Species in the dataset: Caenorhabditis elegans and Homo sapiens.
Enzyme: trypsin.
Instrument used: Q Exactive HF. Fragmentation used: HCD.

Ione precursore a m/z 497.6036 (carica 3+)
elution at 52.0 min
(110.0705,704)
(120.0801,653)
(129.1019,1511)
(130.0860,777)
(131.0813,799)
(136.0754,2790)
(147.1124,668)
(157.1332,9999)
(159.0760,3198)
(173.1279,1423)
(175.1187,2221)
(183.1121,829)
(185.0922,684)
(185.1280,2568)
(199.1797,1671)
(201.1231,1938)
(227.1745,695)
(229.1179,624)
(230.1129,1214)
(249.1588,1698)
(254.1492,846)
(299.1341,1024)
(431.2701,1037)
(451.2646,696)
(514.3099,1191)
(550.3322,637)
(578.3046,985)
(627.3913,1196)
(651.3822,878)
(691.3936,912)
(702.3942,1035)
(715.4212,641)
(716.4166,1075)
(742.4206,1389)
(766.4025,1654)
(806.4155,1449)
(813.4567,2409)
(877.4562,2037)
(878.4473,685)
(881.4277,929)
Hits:
  AITGASLADIM[Oxidation]AK[Carbamidomethyl]R (confidence 75%)
Observed mass: 1489.789 Da
Marked peaks: y1+ at 175.1187; y3+ at 431.2701; y4+ at 578.3046; y5+ at 691.3936; y6+ at 806.4155; y7+ at 877.4562; b2+ at 185.1280; y4-CH4SO+ at 514.3099; y5-CH4SO+ at 627.3913; y6-CH4SO+ at 742.4206; y7-CH4SO+ at 813.4567; a2+ at 157.1332; internal TGA at 230.1129